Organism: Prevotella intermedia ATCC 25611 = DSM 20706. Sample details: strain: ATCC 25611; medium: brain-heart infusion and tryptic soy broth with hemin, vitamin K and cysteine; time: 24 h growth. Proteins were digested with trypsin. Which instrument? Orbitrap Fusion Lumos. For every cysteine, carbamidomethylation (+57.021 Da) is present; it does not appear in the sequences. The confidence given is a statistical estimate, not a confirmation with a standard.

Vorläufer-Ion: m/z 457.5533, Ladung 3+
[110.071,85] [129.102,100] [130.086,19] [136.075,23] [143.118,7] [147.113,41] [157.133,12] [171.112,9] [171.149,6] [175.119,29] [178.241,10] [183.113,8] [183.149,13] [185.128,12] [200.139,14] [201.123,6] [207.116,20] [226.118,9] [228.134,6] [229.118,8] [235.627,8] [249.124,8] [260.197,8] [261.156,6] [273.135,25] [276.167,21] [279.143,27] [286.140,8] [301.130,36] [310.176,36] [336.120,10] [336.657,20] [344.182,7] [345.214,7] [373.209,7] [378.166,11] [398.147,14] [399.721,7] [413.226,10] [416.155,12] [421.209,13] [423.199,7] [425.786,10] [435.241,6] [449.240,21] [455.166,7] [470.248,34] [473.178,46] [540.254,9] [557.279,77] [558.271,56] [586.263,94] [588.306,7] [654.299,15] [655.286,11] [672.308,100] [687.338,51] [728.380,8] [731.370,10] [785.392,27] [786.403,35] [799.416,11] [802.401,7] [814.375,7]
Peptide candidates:
#1 HYDGLLN(deam)SGHTR (99%)
Modified residues: deamidation on N7
Chemical formula: C58H87N19O20
Theoretical neutral mass: 1369.6375 Da
Precursor mass error: +0.4 ppm
Matched intensity: 62%
Measured neutral mass: 1369.638 Da
Peak identities:
672.308 → y6
586.263 → b5
110.071 → H immonium
557.279 → y5
558.271 → a5
473.178 → b4
301.130 → b2
470.248 → y4
175.119 → y1
279.143 → y5^2
785.392 → y7
273.135 → a2
136.075 → Y immonium
276.167 → y2
336.657 → y6^2
207.116 → y3^2
654.299 → y6-H2O
398.147 → b3-H2O
416.155 → b3
655.286 → y6-NH3
413.226 → y3
336.120 → internal YDG
171.112 → internal GL
540.254 → y5-NH3
229.118 → internal LN(deam)
235.627 → y4^2
286.140 → internal DGL
143.118 → internal GL-CO
455.166 → b4-H2O
814.375 → b7
201.123 → internal LN(deam)-CO